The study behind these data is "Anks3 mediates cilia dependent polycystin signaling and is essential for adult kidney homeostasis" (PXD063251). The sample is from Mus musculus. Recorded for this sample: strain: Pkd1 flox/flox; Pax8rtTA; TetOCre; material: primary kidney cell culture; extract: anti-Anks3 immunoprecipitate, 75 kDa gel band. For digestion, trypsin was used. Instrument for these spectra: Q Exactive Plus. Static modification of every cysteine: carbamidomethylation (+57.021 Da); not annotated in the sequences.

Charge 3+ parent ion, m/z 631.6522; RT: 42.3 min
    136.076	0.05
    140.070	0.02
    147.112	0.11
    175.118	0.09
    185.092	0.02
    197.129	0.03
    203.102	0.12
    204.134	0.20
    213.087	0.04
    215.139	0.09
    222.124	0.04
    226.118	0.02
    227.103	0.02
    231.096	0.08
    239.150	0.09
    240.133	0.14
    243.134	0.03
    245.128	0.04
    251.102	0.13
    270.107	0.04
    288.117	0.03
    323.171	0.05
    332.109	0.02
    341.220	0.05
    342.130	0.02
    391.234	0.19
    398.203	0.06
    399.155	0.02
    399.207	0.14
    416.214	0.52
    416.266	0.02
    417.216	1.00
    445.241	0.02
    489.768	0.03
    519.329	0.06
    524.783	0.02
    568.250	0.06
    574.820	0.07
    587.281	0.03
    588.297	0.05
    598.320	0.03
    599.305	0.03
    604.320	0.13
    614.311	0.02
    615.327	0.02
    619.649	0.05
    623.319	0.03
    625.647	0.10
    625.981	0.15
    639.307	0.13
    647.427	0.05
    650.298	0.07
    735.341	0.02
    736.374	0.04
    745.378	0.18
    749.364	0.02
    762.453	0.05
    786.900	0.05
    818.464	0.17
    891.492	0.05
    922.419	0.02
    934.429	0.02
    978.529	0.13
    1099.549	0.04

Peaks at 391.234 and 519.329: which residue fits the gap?
Peak-to-peak difference 128.095; matches lysine (K), residue mass 128.095.

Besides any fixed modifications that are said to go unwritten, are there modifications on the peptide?
Yes, the peptide carries oxidation on M3.

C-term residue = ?
The residue is lysine (K).

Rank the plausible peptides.
QKM[Oxidation]PEDGLSEDKKPFK
Confidence: 99%
Other contenders: none close

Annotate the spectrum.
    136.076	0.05 ?
    140.070	0.02 ?
    147.112	0.11 y1
    175.118	0.09 ?
    185.092	0.02 ?
    197.129	0.03 ?
    203.102	0.12 ?
    204.134	0.20 ?
    213.087	0.04 ?
    215.139	0.09 ?
    222.124	0.04 ?
    226.118	0.02 ?
    227.103	0.02 ?
    231.096	0.08 ?
    239.150	0.09 b2-H2O
    240.133	0.14 b2-NH3
    243.134	0.03 ?
    245.128	0.04 ?
    251.102	0.13 ?
    270.107	0.04 ?
    288.117	0.03 ?
    323.171	0.05 ?
    332.109	0.02 internal-SED
    341.220	0.05 ?
    342.130	0.02 internal-PED
    391.234	0.19 y3
    398.203	0.06 ?
    399.155	0.02 ?
    399.207	0.14 ?
    416.214	0.52 ?
    416.266	0.02 ?
    417.216	1.00 ?
    445.241	0.02 ?
    489.768	0.03 y8++
    519.329	0.06 y4
    524.783	0.02 ?
    568.250	0.06 ?
    574.820	0.07 y10++
    587.281	0.03 ?
    588.297	0.05 ?
    598.320	0.03 ?
    599.305	0.03 ?
    604.320	0.13 ?
    614.311	0.02 ?
    615.327	0.02 ?
    619.649	0.05 ?
    623.319	0.03 y11-H2O++
    625.647	0.10 precursor-H2O+++
    625.981	0.15 precursor-NH3+++
    639.307	0.13 ?
    647.427	0.05 y5
    650.298	0.07 ?
    735.341	0.02 ?
    736.374	0.04 y13-H2O++
    745.378	0.18 y13++
    749.364	0.02 ?
    762.453	0.05 y6
    786.900	0.05 ?
    818.464	0.17 ?
    891.492	0.05 y7
    922.419	0.02 ?
    934.429	0.02 ?
    978.529	0.13 y8
    1099.549	0.04 ?

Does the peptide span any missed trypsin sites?
2 missed: after K2 and K12.

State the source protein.
Caldesmon 1 (Cald1, E9QA15), residues 596 to 611.